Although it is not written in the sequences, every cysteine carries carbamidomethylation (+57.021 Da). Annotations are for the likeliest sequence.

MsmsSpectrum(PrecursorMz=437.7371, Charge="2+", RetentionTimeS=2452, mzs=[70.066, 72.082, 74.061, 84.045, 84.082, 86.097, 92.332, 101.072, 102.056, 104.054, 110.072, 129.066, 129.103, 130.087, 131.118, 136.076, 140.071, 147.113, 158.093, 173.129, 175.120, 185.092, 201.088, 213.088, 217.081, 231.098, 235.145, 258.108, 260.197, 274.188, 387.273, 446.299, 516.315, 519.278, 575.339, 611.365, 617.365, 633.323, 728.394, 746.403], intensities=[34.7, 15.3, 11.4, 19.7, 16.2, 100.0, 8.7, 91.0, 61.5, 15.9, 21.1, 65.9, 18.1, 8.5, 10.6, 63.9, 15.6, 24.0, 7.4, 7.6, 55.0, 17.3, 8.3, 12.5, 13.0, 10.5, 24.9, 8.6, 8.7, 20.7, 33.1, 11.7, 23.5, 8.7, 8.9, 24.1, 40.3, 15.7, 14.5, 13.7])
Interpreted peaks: 175.120: y1 +R | 274.188: y2 +V | 387.273: y3 +L | 516.315: y4 +E | 617.365: y5 +T | 746.403: y6 +E | 129.066: b2 +GA | 258.108: b3 +E | 158.093: y1-NH3 | 728.394: y6-H2O | 101.072: a2 | 201.088: int(AE) | 213.088: int(ET-H2O) | 231.098: int(ET) | 72.082: imm V | 74.061: imm T | 84.045: imm E-H2O | 86.097: imm L/I | 102.056: imm E
Top hit: GAETELVR - 99%
Molecular formula: C36H63N11O14; Monoisotopic mass: 873.4556 Da; Precursor error: +4.6 ppm; Intensity explained: 62%; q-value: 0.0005; Protein match: 28S rRNA (cytosine-C(5))-methyltransferase (Nop2, Q922K7); Residues: 24-31; Species: Mus musculus

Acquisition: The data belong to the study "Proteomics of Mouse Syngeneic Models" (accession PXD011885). Species: Mus musculus. Recorded for this sample: strain: EL4; tumor type: T cell lymphoma; extract: membrane-enriched fraction. Digestion was done with trypsin. Recorded with HCD fragmentation (instrument: Q Exactive).